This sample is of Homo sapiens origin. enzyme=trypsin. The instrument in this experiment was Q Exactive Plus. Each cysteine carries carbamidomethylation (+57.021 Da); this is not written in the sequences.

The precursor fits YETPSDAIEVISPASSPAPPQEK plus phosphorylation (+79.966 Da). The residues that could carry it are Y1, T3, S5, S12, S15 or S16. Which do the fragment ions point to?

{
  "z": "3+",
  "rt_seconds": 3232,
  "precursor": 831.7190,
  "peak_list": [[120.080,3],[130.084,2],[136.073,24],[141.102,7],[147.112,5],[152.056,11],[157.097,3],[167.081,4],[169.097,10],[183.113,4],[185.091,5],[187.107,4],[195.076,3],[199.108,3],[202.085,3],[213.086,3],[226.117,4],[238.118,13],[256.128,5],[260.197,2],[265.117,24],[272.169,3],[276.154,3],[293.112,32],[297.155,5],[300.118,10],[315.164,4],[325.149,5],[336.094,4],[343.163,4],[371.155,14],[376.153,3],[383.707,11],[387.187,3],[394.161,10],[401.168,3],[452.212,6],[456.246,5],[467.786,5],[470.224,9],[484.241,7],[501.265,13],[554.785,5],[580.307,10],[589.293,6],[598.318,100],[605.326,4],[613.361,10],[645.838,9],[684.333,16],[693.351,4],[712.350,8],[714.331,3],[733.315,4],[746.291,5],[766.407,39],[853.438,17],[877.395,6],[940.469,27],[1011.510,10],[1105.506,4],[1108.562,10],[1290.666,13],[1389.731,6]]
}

site: S12 | peptide: YETPSDAIEVIS[Phospho]PASSPAPPQEK. y9+ at 940.469, y10+ at 1011.510 and y11+ at 1108.562 can be explained by S12 but not by S15. A fit to y8+ at 853.438, y9+ at 940.469 and y10+ at 1011.510 is obtained with S12 and not with S16. Looking at b8+ at 877.395 and b10+ at 1105.506, the match is with S12, not with S5.

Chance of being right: 99%
Peaks accounted for:
  147.112 y1+
  276.154 y2+
  501.265 y4+
  598.318 y5+
  766.407 y7+
  383.707 y7++
  853.438 y8+
  940.469 y9+
  1011.510 y10+
  1108.562 y11+
  554.785 y11++
  293.112 b2+
  394.161 b3+
  877.395 b8+
  1105.506 b10+
  130.084 y1-NH3+
  387.187 y3-NH3+
  484.241 y4-NH3+
  580.307 y5-H2O+
  589.293 y12-H3PO4++
  1290.666 y13-H3PO4+
  645.838 y13-H3PO4++
  1389.731 y14-H3PO4+
  376.153 b3-H2O+
  746.291 b7-H2O+
  265.117 a2+
  141.102 internal PA-CO
  157.097 internal PS-CO
  167.081 internal PS-H2O
  169.097 internal PA
  185.091 internal PS
  199.108 internal TP
  226.117 internal PQ
  238.118 internal PAS-H2O
  256.128 internal PAS
  300.118 internal PSD
  336.094 internal S[Phospho]PA
  343.163 internal PASS
  371.155 internal PSDA
  401.168 internal TPSD
  452.212 internal PPQE
  136.073 immonium Y